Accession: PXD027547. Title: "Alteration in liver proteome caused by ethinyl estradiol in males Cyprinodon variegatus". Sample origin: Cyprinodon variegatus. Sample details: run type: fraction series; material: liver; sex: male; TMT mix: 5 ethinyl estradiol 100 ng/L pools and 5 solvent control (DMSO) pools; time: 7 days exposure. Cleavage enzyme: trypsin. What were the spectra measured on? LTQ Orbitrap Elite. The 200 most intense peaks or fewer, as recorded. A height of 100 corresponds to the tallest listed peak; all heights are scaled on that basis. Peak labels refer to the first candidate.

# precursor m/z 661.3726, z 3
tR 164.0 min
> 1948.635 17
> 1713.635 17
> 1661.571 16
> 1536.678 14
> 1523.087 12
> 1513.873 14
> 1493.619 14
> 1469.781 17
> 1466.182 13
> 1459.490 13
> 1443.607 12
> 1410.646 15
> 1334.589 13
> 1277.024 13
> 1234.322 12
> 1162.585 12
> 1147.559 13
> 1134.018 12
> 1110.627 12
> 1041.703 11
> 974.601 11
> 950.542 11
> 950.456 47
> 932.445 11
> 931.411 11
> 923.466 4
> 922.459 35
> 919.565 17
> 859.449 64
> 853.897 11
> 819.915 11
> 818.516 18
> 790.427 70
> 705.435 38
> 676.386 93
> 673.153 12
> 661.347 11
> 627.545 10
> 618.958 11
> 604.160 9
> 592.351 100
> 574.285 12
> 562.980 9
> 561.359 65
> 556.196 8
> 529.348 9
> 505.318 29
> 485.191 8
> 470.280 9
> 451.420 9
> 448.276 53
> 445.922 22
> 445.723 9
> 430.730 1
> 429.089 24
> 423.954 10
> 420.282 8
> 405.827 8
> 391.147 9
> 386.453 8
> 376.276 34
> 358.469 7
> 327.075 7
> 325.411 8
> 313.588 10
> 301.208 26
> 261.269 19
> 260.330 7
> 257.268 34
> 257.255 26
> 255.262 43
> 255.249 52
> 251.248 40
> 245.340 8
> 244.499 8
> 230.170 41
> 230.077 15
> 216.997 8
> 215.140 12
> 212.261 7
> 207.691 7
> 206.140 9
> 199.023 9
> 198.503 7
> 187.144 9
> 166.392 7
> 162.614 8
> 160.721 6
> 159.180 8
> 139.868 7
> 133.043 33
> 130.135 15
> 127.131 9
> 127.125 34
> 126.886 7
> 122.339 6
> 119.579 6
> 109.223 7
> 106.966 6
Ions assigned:
376.28	y1 +K(+229.16)
505.32	y2 +E
592.35	y3 +S
705.44	y4 +L
818.52	y5 +L
919.57	y6 +T
301.21	b1 +(+229.16)-A
448.28	b2 +F
561.36	b3 +I
676.39	b4 +D
790.43	b5 +N
950.46	b6 +C(+57.02)
932.45	b6-H2O
1147.56	b8-NH3
420.28	a2
922.46	a6
133.04	immonium C(cam)
230.17	tag ion
127.13	reporter ion
127.13	reporter ion
130.14	reporter ion
923.47	a6 13C
Best candidate: (+229.16)-AFIDNC(+57.02)LTLLSEK(+229.16), 99%
Modified residues: a TMT 6/10/11-plex tag on the N-terminus, carbamidomethylation on C6 and a TMT 6/10/11-plex tag on K13 | Calculated mass: 1981.0960 Da | Matched intensity: 44% | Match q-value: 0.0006 | Measured neutral mass: 1981.096 Da